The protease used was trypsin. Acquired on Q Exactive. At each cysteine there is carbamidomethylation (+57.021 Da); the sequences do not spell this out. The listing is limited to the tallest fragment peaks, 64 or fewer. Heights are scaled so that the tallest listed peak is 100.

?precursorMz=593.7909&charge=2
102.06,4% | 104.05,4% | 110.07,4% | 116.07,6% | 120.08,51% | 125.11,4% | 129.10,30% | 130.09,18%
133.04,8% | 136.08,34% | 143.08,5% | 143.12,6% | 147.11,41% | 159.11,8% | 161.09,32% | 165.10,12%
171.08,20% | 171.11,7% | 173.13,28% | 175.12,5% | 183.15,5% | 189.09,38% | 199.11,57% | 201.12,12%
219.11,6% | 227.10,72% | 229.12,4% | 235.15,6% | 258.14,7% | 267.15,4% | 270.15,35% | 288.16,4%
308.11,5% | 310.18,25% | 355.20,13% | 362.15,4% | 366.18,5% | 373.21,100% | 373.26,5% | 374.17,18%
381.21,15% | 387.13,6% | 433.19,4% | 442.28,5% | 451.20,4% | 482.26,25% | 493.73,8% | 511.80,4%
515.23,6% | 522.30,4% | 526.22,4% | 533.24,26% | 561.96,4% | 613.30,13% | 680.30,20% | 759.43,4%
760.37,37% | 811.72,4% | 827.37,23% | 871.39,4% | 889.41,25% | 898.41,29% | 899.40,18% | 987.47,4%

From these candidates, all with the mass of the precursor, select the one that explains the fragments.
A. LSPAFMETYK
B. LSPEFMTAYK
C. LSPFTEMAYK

Option B: LSPEFMTAYK. Looking at matched b and y ions, we get 5 for A, 9 for B and 6 for C.

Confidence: 0.99
Fragment matches:
102.06 E immonium
104.05 M immonium
120.08 F immonium
129.10 y1-18
130.09 y1-17
136.08 Y immonium
147.11 y1
173.13 a2
201.12 b2
310.18 y2
374.17 int. PEF
381.21 y3
451.20 int. FMTA
482.26 y4
493.73 y8^2
613.30 y5
760.37 y6
871.39 y7-18
889.41 y7
Looks chimeric with: TSVAFFCPEK, charge 2, m/z 593.28; its peaks: b2 189.09, b3 288.16, y3 373.21, y4 533.24, y5 680.30, y7 898.41